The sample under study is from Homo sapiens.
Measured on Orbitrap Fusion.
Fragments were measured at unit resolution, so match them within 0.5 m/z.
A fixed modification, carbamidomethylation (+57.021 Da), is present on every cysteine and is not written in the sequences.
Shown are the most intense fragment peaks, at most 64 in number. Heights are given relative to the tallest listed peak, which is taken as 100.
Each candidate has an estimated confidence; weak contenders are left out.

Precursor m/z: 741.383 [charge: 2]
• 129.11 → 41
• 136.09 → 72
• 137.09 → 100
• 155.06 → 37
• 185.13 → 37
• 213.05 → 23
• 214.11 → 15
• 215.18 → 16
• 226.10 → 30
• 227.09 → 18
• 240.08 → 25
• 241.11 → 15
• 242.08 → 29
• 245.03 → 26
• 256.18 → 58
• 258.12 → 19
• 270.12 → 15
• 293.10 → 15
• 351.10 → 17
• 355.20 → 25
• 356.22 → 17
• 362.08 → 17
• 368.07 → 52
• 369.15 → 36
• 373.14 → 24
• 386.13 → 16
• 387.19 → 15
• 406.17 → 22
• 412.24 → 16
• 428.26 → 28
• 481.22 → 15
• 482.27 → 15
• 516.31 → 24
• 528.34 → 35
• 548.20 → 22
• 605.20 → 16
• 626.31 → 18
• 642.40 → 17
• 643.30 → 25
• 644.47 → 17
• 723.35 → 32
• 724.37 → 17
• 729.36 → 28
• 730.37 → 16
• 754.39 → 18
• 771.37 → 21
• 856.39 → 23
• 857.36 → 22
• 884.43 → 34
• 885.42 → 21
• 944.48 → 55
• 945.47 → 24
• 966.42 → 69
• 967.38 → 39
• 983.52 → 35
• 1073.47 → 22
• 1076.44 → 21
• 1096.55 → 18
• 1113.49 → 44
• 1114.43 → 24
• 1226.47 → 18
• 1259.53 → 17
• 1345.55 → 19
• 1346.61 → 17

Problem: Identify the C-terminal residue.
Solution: K (lysine).

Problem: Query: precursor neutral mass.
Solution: 1480.751 Da, found by subtracting 1.00728 from the m/z and multiplying the difference by 2.

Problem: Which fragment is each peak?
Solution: 136.09 = immonium Y, 137.09 = y1-18, 155.06 = y1, 256.18 = y2, 406.17 = b4, 516.31 = y4, 626.31 = b6, 723.35 = b7-18, 724.37 = b7-18+i, 856.39 = y7, 966.42 = b9, 967.38 = b9+i, 1076.44 = y9, 1096.55 = b10-17, 1113.49 = b10, 1114.43 = b10+i, 1226.47 = b11, 1345.55 = y12, 1346.61 = y12+i

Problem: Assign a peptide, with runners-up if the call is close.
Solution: K(+8)GPDGYDPQFITK(+8)
Posterior probability: 0.99

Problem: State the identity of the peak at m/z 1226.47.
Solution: m/z 1226.47 is identified as b11, representing the first 11 residues (KGPDGYDPQFI), charge 1+.